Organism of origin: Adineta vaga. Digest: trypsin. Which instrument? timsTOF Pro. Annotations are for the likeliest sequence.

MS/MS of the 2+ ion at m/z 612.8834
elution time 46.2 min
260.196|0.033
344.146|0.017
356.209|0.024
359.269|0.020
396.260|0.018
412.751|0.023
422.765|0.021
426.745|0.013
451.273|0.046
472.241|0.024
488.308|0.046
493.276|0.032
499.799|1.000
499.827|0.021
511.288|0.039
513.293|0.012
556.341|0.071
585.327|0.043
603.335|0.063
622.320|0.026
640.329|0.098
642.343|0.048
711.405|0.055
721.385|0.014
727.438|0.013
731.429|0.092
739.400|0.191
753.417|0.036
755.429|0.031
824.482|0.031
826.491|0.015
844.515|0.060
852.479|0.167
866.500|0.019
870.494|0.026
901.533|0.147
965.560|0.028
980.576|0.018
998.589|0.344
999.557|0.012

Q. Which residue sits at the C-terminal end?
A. Lysine (K)

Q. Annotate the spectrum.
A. 260.196 y2 | 344.146 int. DEV | 359.269 y3 | 396.260 int. PGLK | 422.765 y7++ | 451.273 y8++ | 472.241 int. KDEV | 488.308 y4 | 499.799 y9++ | 511.288 int. PGLKD | 556.341 y10++ | 585.327 y5-H2O | 603.335 y5 | 640.329 int. PGLKDE | 731.429 y6 | 844.515 y7 | 866.500 b8 | 901.533 y8 | 965.560 b9 | 980.576 y9-H2O | 998.589 y9

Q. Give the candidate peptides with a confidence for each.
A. LLPGLKDEVLK (0.99)

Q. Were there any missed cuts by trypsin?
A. Count: 1. Location: after K6.

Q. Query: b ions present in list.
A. b8 and b9.

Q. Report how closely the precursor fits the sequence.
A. Expected m/z 612.8817; deviation +2.7 ppm.

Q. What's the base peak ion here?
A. Ion y9++ is the peak at m/z 499.799: the last 9 residues (PGLKDEVLK), charge 2+.